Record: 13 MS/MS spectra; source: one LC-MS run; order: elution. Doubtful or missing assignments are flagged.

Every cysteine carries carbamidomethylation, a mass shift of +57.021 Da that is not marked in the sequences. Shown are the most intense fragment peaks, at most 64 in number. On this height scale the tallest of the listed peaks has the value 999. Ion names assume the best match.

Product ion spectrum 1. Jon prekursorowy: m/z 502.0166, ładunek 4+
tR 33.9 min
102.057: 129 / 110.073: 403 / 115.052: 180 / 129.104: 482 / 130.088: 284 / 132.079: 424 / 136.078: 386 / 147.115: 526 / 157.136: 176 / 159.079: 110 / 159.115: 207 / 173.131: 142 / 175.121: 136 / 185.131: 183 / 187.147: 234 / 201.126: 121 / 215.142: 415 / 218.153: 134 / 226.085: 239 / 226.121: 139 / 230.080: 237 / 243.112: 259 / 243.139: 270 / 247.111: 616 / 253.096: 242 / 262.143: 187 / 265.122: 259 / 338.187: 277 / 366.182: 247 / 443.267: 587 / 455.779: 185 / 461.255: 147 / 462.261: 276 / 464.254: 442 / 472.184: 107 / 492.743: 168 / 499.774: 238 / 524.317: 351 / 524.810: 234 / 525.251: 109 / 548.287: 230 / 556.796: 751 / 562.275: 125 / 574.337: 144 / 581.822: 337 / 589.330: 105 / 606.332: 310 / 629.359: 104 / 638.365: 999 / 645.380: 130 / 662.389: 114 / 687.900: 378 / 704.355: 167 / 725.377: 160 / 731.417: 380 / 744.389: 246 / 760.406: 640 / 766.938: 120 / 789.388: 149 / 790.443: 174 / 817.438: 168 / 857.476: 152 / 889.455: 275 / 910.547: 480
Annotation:
147.115  y1
218.153  y2
443.267  y4
910.547  y8
455.779  y8(2+)
581.822  y10(2+)
638.365  y11(2+)
687.900  y12(2+)
731.417  y13(2+)
766.938  y14(2+)
243.112  b2
472.184  b5
129.104  y1-H2O
130.088  y1-NH3
201.126  y2-NH3
629.359  y11-H2O(2+)
226.085  b2-NH3
230.080  internal GGD
366.182  internal IDH
102.057  immonium E
110.073  immonium H
Proposed peptides: {"NQGGDASVIDHPEKLPQAK via the M+1 peak": 0.99}
Chemical formula: C85H138N26O30; Residues whose order the peaks leave open: N1-Q2, G3-D5, D10-H11, P12-L15, P16-Q17

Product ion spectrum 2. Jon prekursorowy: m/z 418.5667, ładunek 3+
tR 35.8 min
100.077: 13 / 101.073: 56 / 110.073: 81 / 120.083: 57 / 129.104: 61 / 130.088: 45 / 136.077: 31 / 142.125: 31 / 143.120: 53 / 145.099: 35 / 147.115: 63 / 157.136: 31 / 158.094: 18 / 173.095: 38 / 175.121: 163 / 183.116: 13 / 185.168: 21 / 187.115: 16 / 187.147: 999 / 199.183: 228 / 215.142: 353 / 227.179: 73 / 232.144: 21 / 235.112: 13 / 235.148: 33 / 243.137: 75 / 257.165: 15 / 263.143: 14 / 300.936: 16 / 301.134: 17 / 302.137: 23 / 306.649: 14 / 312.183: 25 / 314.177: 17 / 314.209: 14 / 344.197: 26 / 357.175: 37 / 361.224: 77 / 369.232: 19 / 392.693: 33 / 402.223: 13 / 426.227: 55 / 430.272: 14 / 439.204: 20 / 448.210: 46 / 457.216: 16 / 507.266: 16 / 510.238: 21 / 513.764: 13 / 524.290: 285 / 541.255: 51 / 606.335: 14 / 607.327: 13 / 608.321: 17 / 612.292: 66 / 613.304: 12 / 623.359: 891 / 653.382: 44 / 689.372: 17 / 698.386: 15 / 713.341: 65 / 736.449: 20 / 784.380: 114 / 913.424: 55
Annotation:
175.121  y1
312.183  y2
426.227  y3
541.255  y4
612.292  y5
306.649  y5(2+)
713.341  y6
357.175  y6(2+)
784.380  y7
392.693  y7(2+)
913.424  y8
457.216  y8(2+)
513.764  y9(2+)
227.179  b2
158.094  y1-NH3
448.210  y8-H2O(2+)
199.183  a2
302.137  internal EAT
314.177  internal IEA
110.073  immonium H
Proposed peptides: {"LLIEATADNHR via the M+1 peak": 0.99}
Chemical formula: C53H89N17O18; Residues whose order the peaks leave open: none

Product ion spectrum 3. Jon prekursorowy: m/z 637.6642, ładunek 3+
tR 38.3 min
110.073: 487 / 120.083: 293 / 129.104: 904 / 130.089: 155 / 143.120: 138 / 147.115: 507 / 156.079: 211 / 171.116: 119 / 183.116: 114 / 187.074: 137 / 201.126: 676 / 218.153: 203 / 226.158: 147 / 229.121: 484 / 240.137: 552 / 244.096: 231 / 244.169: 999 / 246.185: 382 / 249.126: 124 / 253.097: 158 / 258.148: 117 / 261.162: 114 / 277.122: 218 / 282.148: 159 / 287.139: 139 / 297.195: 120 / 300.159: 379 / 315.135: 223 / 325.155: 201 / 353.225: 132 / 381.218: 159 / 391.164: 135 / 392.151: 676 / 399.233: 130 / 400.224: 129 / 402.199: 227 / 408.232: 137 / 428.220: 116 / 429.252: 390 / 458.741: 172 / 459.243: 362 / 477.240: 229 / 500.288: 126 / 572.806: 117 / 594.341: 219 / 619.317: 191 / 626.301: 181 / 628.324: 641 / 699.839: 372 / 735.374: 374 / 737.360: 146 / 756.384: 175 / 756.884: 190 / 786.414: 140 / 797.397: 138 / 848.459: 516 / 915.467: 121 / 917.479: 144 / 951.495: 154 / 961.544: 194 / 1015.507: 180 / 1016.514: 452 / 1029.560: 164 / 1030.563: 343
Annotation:
147.115  y1
218.153  y2
429.252  y4
500.288  y5
626.301  y13(2+)
699.839  y14(2+)
756.384  y15(2+)
229.121  b2
300.159  b3
399.233  b4
129.104  y1-H2O
130.089  y1-NH3
797.397  y16-NH3(2+)
282.148  b3-H2O
381.218  b4-H2O
201.126  a2
240.137  internal AAP
110.073  immonium H
120.083  immonium F
756.884  y15(2+) iso1
Proposed peptides: {"EVAVIFNNNSGGHAAPNAK via the M+1 peak": 0.99}
Chemical formula: C82H128N26O27; Residues whose order the peaks leave open: E1-V2, N7-A14, P16-N17

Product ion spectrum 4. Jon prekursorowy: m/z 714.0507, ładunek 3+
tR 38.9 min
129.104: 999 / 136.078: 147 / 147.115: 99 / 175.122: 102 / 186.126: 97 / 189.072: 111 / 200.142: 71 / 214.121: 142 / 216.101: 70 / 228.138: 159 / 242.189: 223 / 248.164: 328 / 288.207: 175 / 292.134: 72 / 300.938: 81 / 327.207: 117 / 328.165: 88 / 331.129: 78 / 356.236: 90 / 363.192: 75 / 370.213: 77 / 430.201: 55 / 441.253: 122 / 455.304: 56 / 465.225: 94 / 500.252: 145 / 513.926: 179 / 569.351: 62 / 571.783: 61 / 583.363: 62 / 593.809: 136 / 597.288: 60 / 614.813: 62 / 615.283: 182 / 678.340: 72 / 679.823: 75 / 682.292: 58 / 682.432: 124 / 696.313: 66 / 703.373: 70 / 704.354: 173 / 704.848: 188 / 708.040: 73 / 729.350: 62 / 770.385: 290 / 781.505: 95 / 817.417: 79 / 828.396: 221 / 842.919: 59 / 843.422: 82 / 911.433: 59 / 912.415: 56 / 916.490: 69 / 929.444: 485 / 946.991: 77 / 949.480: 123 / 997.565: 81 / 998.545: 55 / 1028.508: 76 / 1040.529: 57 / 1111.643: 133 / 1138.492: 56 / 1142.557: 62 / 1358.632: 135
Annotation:
147.115  y1
248.164  y2
363.192  y3
500.252  y4
615.283  y5
828.396  y7
929.444  y8
465.225  y8(2+)
1028.508  y9
1142.557  y10
571.783  y10(2+)
1358.632  y12
679.823  y12(2+)
729.350  y13(2+)
842.919  y15(2+)
949.480  y17(2+)
242.189  b2
356.236  b3
455.304  b4
569.351  b5
682.432  b6
781.505  b7
129.104  y1-H2O
911.433  y8-H2O
912.415  y8-NH3
708.040  parent-NH3(3+)
186.126  internal NV-CO
200.142  internal NL-CO
214.121  internal NV
216.101  internal TN
228.138  internal NL
327.207  internal VNL
328.165  internal NVN
331.129  internal TDN
430.201  internal VTDN
441.253  internal NVNL
843.422  y15(2+) iso1
Proposed peptides: {"LKNVNLVTDNVTNVDHDTK via the M+1 peak": 0.99}
Chemical formula: C90H151N27O33; Residues whose order the peaks leave open: L1-K2, T8-D9, N13-V14

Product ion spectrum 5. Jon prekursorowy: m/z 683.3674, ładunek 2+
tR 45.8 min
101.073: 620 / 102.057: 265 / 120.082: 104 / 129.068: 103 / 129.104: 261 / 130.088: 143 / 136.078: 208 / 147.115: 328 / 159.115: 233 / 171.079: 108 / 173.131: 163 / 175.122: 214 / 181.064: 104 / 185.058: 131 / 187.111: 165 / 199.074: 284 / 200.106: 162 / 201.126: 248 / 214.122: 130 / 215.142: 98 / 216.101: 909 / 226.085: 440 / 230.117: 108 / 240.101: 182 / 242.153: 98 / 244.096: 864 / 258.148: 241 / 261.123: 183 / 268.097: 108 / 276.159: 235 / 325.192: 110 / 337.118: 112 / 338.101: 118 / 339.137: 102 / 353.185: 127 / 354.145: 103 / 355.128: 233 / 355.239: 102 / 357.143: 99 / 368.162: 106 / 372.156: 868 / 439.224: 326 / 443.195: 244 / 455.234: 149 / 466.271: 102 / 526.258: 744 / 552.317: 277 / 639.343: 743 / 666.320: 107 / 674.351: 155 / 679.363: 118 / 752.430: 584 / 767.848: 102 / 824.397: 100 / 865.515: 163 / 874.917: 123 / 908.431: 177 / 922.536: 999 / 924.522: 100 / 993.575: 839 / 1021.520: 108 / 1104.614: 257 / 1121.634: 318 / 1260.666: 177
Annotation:
147.115  y1
276.159  y2
439.224  y3
526.258  y4
639.343  y5
752.430  y6
865.515  y7
922.536  y8
993.575  y9
1121.634  y10
244.096  b2
372.156  b3
443.195  b4
129.104  y1-H2O
130.088  y1-NH3
258.148  y2-H2O
1104.614  y10-NH3
552.317  y10-H2O(2+)
226.085  b2-H2O
354.145  b3-H2O
355.128  b3-NH3
216.101  a2
674.351  parent-NH3(2+)
129.068  internal AG
173.131  internal LS-CO
200.106  internal QA
201.126  internal LS
242.153  internal AGL
355.239  internal AGLI
101.073  immonium Q
102.057  immonium E
136.078  immonium Y
Proposed peptides: {"NEQAGLILSYEK via the M+1 peak": 0.99}
Chemical formula: C60H97N15O21; Residues whose order the peaks leave open: N1-E2

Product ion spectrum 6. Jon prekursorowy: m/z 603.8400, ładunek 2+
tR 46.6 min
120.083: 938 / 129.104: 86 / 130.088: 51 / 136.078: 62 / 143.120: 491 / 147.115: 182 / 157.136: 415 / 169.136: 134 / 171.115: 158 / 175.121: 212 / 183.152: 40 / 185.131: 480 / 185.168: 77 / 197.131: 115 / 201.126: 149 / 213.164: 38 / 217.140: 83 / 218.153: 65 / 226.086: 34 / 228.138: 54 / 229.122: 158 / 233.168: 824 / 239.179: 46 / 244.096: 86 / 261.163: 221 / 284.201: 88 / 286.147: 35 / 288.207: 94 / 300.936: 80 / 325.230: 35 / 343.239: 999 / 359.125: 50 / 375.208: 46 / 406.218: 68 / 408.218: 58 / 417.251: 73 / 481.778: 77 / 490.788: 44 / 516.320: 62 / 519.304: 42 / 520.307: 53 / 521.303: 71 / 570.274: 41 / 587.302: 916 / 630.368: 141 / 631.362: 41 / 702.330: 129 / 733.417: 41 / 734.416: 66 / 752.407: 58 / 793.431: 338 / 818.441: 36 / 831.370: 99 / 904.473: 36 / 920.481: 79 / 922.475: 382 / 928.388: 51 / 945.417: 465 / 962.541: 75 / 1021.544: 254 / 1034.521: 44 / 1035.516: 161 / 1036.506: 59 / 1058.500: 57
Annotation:
175.121  y1
288.207  y2
417.251  y3
516.320  y4
630.368  y5
793.431  y6
922.475  y7
1021.544  y8
185.131  b2
284.201  b3
904.473  y7-H2O
157.136  a2
136.078  immonium Y
Proposed peptides: {"ALVEYNVELR via the M+1 peak": 0.99}
Chemical formula: C54H88N14O17; Residues whose order the peaks leave open: A1-L2

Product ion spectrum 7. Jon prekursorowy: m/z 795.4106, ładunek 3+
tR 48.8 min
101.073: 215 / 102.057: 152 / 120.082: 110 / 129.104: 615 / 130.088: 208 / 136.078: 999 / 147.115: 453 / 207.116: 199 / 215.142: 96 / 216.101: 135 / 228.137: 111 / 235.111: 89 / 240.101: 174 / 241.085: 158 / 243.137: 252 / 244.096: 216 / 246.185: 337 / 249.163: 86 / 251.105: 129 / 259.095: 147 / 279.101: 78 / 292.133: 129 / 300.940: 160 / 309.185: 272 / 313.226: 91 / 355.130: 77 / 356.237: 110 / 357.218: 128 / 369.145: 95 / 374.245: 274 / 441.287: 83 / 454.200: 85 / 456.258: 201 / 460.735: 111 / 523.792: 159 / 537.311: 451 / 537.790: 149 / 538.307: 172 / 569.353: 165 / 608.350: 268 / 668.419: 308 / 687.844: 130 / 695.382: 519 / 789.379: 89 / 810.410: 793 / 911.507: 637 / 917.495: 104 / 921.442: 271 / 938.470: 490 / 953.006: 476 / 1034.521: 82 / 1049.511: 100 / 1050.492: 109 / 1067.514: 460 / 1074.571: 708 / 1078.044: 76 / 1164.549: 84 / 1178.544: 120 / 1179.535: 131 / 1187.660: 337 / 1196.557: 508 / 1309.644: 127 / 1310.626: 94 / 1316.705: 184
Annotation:
147.115  y1
246.185  y2
374.245  y3
537.311  y4
608.350  y5
695.382  y6
810.410  y7
938.470  y8
1067.514  y9
1196.557  y10
1309.644  y11
313.226  b3
441.287  b4
569.353  b5
668.419  b6
911.507  b8
456.258  b8(2+)
1074.571  b9
537.790  b9(2+)
1187.660  b10
1316.705  b11
129.104  y1-H2O
130.088  y1-NH3
356.237  y3-H2O
357.218  y3-NH3
921.442  y8-NH3
460.735  y8-H2O(2+)
1049.511  y9-H2O
1050.492  y9-NH3
1178.544  y10-H2O
1179.535  y10-NH3
207.116  internal AY-CO
215.142  internal LE-CO
216.101  internal QD-CO
228.137  internal QV
235.111  internal AY
241.085  internal EE-H2O
243.137  internal LE
244.096  internal QD
251.105  internal DY-CO
259.095  internal EE
279.101  internal DY
292.133  internal YQ
101.073  immonium Q
102.057  immonium E
136.078  immonium Y
Proposed peptides: {"KIAQQVQDYLEEQDSAYQVK via the M+1 peak": 0.99}
Chemical formula: C104H163N27O37; Residues whose order the peaks leave open: K1-A3, Q7-D8

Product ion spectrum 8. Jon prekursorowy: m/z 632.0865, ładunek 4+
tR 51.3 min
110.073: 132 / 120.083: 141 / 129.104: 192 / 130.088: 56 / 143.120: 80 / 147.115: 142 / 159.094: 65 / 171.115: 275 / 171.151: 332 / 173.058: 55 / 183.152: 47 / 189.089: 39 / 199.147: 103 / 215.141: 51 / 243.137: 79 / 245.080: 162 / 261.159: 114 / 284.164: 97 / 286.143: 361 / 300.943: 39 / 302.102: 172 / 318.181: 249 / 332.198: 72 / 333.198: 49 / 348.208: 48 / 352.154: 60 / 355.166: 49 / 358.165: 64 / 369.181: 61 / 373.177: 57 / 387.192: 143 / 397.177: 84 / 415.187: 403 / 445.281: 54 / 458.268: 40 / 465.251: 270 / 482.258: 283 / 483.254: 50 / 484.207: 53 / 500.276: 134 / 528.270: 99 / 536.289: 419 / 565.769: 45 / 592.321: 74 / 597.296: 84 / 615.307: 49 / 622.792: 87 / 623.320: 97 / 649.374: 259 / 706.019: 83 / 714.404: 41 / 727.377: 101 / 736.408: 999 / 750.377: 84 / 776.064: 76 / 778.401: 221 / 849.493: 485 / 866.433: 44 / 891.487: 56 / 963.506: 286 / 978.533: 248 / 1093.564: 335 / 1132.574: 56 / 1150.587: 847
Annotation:
147.115  y1
750.377  y6
565.769  y9(2+)
727.377  y12(2+)
706.019  y17(3+)
776.064  y19(3+)
199.147  b2
536.289  b9(2+)
592.321  b15(3+)
129.104  y1-H2O
130.088  y1-NH3
171.151  a2
348.208  internal PIH
110.073  immonium H
120.083  immonium F
Proposed peptides: {"VVPIHYNTFPLIHQDPEEFTK via the M+1 peak": 0.45}

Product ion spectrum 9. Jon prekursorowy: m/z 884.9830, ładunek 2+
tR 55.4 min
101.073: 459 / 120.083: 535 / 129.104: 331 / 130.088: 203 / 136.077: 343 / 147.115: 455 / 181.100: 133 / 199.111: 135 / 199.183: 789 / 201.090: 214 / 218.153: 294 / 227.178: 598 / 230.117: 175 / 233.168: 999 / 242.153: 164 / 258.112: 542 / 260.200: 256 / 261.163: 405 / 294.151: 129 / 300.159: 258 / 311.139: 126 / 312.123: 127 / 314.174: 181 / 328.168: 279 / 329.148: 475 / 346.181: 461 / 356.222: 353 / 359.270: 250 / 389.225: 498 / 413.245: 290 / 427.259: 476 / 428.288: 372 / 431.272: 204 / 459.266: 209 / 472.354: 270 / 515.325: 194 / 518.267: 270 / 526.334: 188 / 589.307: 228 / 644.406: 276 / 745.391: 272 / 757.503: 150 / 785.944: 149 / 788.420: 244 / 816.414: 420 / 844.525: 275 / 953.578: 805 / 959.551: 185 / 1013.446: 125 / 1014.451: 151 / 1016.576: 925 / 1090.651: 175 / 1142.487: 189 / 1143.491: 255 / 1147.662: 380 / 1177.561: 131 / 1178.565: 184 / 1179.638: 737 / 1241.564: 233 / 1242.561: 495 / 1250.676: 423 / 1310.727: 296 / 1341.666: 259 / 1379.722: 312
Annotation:
147.115  y1
260.200  y2
359.270  y3
472.354  y4
644.406  y6
844.525  y8
959.551  y9
1016.576  y10
1179.638  y11
1250.676  y12
1379.722  y13
261.163  b2
389.225  b3
518.267  b4
589.307  b5
129.104  y1-H2O
130.088  y1-NH3
745.391  y14-H2O(2+)
233.168  a2
311.139  internal QEA-H2O
329.148  internal QEA
101.073  immonium Q
120.083  immonium F
136.077  immonium Y
Proposed peptides: {"FIQEAYGDSLGDIVIK via the M+1 peak": 0.90}
Chemical formula: C81H126N18O26; Residues whose order the peaks leave open: F1-I2, S9-L10, G11-D12

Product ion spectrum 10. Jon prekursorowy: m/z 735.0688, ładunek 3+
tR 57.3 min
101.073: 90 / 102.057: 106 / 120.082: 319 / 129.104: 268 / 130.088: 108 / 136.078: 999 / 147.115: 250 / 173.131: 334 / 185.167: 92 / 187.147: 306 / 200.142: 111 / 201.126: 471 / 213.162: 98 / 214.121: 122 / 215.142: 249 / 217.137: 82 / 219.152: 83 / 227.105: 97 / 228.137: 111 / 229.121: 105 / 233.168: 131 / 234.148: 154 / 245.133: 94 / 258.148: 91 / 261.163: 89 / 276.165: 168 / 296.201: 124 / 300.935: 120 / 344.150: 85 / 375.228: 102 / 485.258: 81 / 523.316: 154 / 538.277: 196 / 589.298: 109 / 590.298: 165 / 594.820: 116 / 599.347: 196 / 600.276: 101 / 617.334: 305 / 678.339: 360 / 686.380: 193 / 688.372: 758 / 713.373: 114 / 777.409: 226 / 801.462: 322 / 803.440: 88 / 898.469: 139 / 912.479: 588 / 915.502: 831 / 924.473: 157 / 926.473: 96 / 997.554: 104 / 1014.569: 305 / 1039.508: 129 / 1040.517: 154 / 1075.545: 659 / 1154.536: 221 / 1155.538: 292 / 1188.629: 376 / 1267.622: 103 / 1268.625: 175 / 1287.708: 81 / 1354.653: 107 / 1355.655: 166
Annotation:
147.115  y1
375.228  y3
617.334  y5
688.372  y6
801.462  y7
915.502  y8
1014.569  y9
599.347  b5
686.380  b6
912.479  b8
1075.545  b9
538.277  b9(2+)
1188.629  b10
594.820  b10(2+)
1287.708  b11
129.104  y1-H2O
130.088  y1-NH3
258.148  y2-H2O
898.469  y8-NH3
185.167  internal LV-CO
200.142  internal NL-CO
201.126  internal EV-CO
213.162  internal LV
214.121  internal VN
227.105  internal PE
228.137  internal NL
229.121  internal EV
101.073  immonium Q
102.057  immonium E
136.078  immonium Y
Proposed peptides: {"KIEEVSPEYLVNLANQVEK via the M+1 peak": 0.99}
Chemical formula: C98H160N24O33; Residues whose order the peaks leave open: K1-V5, P7-E8, N15-Q16, V17-E18

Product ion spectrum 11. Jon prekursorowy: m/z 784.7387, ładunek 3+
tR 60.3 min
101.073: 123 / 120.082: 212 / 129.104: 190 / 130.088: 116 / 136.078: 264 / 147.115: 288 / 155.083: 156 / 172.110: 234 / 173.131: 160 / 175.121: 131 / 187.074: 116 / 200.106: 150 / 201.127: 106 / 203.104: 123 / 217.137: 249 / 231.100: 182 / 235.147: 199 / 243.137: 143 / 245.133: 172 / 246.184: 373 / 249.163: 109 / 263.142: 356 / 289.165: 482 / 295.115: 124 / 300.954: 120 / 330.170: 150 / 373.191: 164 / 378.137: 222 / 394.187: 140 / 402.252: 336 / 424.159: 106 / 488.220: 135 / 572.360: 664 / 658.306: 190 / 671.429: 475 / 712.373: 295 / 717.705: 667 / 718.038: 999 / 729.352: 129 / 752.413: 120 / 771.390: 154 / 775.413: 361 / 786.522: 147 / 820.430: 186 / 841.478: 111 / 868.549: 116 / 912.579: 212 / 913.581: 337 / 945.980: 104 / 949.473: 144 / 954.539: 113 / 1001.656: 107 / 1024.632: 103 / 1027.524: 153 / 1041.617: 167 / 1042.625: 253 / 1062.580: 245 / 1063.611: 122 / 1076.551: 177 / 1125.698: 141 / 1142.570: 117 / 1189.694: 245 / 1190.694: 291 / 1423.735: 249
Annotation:
147.115  y1
246.184  y2
658.306  y5
771.390  y6
1142.570  y9
1423.735  y12
712.373  y12(2+)
1076.551  y18(2+)
718.038  y18(3+)
200.106  b2
129.104  y1-H2O
130.088  y1-NH3
945.980  y16-NH3(2+)
101.073  a1
172.110  a2
120.082  immonium F
Proposed peptides: {"QAPFQDQLPAIEEIIHCDVK via the M+1 peak": 0.90}
Chemical formula: C104H163N27O33S; Residues whose order the peaks leave open: Q1-A2, P3-L8, P9-I11, E12-I14, H16-D18

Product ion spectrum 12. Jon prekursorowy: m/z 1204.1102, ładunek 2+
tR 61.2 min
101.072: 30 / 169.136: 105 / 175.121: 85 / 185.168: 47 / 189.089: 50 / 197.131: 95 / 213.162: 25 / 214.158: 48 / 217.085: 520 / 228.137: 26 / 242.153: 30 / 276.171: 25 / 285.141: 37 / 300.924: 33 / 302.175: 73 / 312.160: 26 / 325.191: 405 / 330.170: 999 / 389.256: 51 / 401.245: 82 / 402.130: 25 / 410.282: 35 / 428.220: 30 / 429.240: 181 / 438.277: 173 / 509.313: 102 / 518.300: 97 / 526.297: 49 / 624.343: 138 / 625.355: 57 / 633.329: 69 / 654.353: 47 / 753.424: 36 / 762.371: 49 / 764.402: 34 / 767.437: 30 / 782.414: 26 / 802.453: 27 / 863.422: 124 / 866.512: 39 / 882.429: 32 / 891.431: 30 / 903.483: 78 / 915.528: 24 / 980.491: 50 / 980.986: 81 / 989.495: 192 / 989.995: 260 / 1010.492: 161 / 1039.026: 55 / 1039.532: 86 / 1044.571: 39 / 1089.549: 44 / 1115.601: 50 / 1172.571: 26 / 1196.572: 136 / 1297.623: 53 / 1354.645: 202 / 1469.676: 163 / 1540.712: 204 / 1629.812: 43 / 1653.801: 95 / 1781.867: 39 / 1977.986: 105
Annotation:
175.121  y1
389.256  y3
518.300  y4
633.329  y5
762.371  y6
863.422  y7
1010.492  y8
1196.572  y9
1297.623  y10
1354.645  y11
1469.676  y12
1540.712  y13
1653.801  y14
1781.867  y15
891.431  y15(2+)
1977.986  y17
989.495  y17(2+)
1039.026  y18(2+)
217.085  b2
330.170  b3
429.240  b4
526.297  b5
753.424  b7
866.512  b8
882.429  y15-H2O(2+)
980.491  y17-H2O(2+)
980.986  y17-NH3(2+)
312.160  b3-H2O
189.089  a2
302.175  a3
401.245  a4
169.136  internal VP-CO
185.168  internal IV-CO
197.131  internal VP
213.162  internal IV
214.158  internal QL-CO
228.137  internal VQ
242.153  internal QL
325.191  internal PVQ
428.220  internal QLAD
438.277  internal PVQL
509.313  internal PVQLA
624.343  internal PVQLAD
101.072  immonium Q
989.995  y17(2+) iso1
1039.532  y18(2+) iso1
Proposed peptides: {"SEIVPVQLADGTWFTEDETIR via the M+1 peak": 0.99}
Chemical formula: C107H164N26O37; Residues whose order the peaks leave open: S1-E2, T19-I20

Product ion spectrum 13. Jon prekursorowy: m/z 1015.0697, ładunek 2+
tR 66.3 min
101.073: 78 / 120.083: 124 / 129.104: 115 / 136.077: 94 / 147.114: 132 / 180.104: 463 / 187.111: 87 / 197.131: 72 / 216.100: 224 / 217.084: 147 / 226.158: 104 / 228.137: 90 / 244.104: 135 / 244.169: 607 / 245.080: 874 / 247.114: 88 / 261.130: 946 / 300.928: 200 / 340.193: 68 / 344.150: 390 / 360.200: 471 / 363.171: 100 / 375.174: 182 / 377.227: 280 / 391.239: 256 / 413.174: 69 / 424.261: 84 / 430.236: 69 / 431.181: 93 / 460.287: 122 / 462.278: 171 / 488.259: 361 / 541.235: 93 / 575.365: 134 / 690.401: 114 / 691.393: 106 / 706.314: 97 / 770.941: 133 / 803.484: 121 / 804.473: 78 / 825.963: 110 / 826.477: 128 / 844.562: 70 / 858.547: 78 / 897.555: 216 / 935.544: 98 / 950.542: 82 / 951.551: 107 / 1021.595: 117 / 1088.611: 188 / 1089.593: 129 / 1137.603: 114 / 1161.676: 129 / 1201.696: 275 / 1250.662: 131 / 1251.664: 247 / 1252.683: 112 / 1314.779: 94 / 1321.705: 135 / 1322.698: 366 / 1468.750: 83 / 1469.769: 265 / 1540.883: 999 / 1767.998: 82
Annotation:
460.287  y4
858.547  y8
1088.611  y10
1201.696  y11
1314.779  y12
1540.883  y14
770.941  y14(2+)
1767.998  y16
261.130  b2
360.200  b3
488.259  b4
825.963  y15-H2O(2+)
197.131  b2-CH4SO
424.261  b4-CH4SO
340.193  internal PEI
344.150  internal IDD
375.174  internal M[+15.9949]VQ
101.073  immonium Q
Proposed peptides: {"IM[+15.9949]VQPEIIDDLTAITLAR via the M+1 peak": 0.90}
Chemical formula: C89H154N22O29S; Residues whose order the peaks leave open: I1-M2, P5-E6, L11-I14, T15-R18

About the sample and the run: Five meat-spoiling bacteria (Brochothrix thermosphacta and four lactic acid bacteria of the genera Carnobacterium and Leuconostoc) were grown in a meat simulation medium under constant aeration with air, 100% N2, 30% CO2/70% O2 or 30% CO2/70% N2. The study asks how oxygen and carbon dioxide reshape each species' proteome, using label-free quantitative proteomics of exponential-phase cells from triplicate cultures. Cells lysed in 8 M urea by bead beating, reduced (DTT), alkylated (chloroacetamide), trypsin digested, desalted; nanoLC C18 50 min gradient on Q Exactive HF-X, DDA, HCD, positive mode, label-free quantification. Sample details: material: bacterial cells; medium: meat simulation medium; time: exponential growth phase. The proteins were cleaved with trypsin. Instrument and fragmentation method: Q Exactive HF-X, HCD.